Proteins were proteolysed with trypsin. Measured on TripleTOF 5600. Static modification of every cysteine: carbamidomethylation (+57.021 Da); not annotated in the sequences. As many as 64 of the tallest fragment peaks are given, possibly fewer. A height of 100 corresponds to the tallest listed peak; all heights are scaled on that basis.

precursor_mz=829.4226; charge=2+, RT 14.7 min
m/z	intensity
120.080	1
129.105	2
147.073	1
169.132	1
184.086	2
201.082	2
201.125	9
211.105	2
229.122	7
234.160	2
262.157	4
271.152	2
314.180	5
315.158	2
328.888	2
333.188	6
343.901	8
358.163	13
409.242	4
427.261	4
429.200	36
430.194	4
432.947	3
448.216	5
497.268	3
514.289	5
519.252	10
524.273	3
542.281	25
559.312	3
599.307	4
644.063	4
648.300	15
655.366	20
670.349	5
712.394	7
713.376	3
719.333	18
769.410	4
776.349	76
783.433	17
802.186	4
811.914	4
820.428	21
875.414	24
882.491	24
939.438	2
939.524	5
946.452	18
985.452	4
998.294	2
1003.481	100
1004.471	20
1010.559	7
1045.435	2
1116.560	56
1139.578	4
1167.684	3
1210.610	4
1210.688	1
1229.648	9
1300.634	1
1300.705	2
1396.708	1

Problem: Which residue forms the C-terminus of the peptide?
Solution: Residue: arginine (R).

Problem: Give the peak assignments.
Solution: {"y11": 1003.481, "y8": 776.349, "y12": 1116.560, "b4": 429.200, "b5": 542.281, "y9": 875.414, "b9": 882.491, "precursor-18^2+": 820.428, "b6": 655.366, "y10": 946.452, "y7": 719.333, "b8": 783.433, "y6": 648.300, "b3": 358.163, "y5": 519.252, "y13": 1229.648, "a2": 201.125, "b11": 1010.559, "b2": 229.122, "b7": 712.394, "y3": 333.188, "a5": 514.289, "b10": 939.524, "y4": 448.216, "b13": 1210.610, "b12": 1139.578, "y11-18": 985.452, "b5-18": 524.273, "y14": 1300.705, "b2-18": 211.105, "b15": 1396.708}

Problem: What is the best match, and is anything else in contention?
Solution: DIEAILGAVGAEADASR (prob. 0.99)

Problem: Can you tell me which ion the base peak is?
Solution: What appears at m/z 1003.481 is y11, namely the last 11 residues (GAVGAEADASR), charge 1+.

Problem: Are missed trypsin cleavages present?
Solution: None.